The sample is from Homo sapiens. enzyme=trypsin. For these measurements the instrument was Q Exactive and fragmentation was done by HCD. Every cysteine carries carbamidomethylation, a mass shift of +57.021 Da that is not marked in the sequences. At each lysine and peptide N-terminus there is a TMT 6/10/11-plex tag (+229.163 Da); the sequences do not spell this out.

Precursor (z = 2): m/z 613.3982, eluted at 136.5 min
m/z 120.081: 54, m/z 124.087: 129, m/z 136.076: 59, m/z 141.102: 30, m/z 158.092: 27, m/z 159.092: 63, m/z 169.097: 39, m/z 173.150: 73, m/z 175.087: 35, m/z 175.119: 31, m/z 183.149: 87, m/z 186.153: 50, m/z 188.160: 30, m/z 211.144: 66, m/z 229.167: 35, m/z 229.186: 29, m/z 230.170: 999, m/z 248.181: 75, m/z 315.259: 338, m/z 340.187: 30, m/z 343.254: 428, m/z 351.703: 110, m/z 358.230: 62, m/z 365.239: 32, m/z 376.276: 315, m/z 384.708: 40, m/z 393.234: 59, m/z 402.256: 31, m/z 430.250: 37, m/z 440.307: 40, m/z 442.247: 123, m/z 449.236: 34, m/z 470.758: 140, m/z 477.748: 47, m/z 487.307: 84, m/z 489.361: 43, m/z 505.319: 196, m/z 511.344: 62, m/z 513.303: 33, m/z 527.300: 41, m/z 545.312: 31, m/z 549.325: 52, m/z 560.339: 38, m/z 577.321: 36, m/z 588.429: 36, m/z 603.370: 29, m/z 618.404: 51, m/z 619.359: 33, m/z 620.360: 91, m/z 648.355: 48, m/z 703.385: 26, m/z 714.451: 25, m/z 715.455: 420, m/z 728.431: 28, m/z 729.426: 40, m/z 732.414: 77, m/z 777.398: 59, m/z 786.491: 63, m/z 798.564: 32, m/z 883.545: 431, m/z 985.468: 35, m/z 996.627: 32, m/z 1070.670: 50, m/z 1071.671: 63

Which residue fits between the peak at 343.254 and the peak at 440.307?
The gap is 97.053, which matches proline (P), residue mass 97.053.

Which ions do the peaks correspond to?
376.276 y1
489.361 y2
618.404 y3
715.455 y4
358.230 y4++
786.491 y5
883.545 y6
343.254 b1
440.307 b2
511.344 b3
315.259 a1
340.187 internal PEL
230.170 whole tag

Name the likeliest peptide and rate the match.
LPAPELK
Estimated confidence: confident

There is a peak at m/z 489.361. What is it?
The signal at m/z 489.361 corresponds to y2, namely the last 2 residues (LK), charge 1+.

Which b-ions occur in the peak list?
b1, b2 and b3.

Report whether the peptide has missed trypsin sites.
The peptide contains none.

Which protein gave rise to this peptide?
Uncharacterized protein C18orf63 (C18orf63, Q68DL7), residues 163 to 169.